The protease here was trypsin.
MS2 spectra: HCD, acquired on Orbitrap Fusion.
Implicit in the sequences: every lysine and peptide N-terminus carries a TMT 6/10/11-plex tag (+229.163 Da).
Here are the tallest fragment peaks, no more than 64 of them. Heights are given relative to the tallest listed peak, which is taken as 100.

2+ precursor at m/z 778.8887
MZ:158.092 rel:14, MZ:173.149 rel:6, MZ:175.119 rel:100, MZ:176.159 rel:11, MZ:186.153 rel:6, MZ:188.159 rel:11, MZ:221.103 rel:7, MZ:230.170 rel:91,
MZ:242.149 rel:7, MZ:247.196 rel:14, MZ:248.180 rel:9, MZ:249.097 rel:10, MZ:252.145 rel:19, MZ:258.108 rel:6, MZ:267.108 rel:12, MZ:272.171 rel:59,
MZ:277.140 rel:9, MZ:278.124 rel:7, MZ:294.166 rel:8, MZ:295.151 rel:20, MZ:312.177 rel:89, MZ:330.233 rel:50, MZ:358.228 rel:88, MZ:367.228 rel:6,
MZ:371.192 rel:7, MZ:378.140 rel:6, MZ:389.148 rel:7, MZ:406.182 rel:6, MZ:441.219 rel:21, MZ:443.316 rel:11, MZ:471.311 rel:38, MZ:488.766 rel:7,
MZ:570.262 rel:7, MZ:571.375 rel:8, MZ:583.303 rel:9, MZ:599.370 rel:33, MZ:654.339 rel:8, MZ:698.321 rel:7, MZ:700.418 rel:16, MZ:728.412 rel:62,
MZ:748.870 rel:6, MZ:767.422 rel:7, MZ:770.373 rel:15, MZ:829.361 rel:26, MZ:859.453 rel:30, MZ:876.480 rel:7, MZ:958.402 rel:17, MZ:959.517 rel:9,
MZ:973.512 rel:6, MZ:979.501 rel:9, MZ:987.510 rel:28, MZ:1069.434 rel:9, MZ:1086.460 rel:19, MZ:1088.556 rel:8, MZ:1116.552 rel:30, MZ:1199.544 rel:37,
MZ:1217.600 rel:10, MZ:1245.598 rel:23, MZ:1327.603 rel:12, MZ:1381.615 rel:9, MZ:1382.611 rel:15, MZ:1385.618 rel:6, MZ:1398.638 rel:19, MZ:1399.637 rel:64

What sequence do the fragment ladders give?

Given a precursor m/z of 778.8887 and a charge of 2+, the neutral mass equals 1555.763 Da.

Take water plus a proton (19.018) as the start and read the y series from the C-terminus:
y1 175.119: +156.101 = R
y2 312.177: +137.058 = H
y3 441.219: +129.042 = E
y4 570.262: +129.043 = E
y5 698.321: +128.059 = Q
y6 829.361: +131.040 = M
y7 958.402: +129.041 = E
y8 1086.460: +128.058 = Q
y9 1199.544: +113.084 = L/I
Delta (MH+ - last y): 357.23 = Q with the terminal +229.16

The b series goes from the N-terminus, and its starting value is a proton (1.007):
b1 358.228: +357.221 = Q with the terminal +229.16
b2 471.311: +113.083 = L/I
b3 599.370: +128.059 = Q
b4 728.412: +129.042 = E
b5 859.453: +131.041 = M
b6 987.510: +128.057 = Q
b7 1116.552: +129.042 = E
b8 1245.598: +129.046 = E
Interval from the last b ion to the full peptide (MH+ less H2O): 293.16 = a gap consistent with H + R

With a calculated mass of 1555.762 Da, QLQEMQEEHR is the matched peptide. Caveat: nothing in these steps tells L from I.

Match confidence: near certain
Fragment matches: {"158.092": "y1-NH3", "175.119": "y1", "230.170": "cleaved tag", "242.149": "int LQ", "249.097": "int EH-H2O", "258.108": "int QE", "267.108": "int EH", "294.166": "y2-H2O", "295.151": "y2-NH3", "312.177": "y2", "330.233": "a1", "358.228": "b1", "371.192": "int LQE", "389.148": "int QEM", "406.182": "y6-H2O++", "441.219": "y3", "443.316": "a2", "471.311": "b2", "570.262": "y4", "571.375": "a3", "599.370": "b3", "698.321": "y5", "700.418": "a4", "728.412": "b4", "770.373": "parent-NH3++", "829.361": "y6", "859.453": "b5", "958.402": "y7", "959.517": "a6", "987.510": "b6", "1069.434": "y8-NH3", "1086.460": "y8", "1088.556": "a7", "1116.552": "b7", "1199.544": "y9", "1217.600": "a8", "1245.598": "b8"}